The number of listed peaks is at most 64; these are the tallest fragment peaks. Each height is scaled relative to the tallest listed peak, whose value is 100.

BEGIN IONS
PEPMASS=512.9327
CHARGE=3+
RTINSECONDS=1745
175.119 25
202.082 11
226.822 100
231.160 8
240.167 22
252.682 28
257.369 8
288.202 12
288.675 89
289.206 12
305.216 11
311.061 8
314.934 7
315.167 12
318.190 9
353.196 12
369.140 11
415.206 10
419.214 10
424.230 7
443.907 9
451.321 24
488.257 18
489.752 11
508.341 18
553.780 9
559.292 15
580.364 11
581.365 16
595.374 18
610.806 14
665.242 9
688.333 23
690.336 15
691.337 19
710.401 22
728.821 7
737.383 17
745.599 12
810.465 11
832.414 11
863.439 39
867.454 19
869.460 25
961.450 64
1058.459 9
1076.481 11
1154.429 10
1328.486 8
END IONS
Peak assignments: 175.119 y1 | 231.160 b1(2+) | 288.675 b2(2+) | 305.216 tag ion | 353.196 b3(2+) | 424.230 b5(2+) | 488.257 y6 | 489.752 b6(2+) | 553.780 b8(2+) | 559.292 y7 | 610.806 b10(2+) | 690.336 y8 | 832.414 y10 | 961.450 y11 | 1058.459 y12-H2O | 1076.481 y12
Potential peptides:
- [TMTpro]-RN[Deamidated]EAAMAGGGAAR [confident]
Molecular formula: C55[13C]7H106N20[15N]2O21S
Calculated mass: 1535.7799 Da
Matched intensity: 36%
From protein: Propionyl-CoA carboxylase beta chain (pccB, Q6MGR4)
Taxon: Bdellovibrio bacteriovorus
Residues whose order the peaks leave open: none

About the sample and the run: Proteolytic enzyme: trypsin. Run on Orbitrap Fusion Lumos.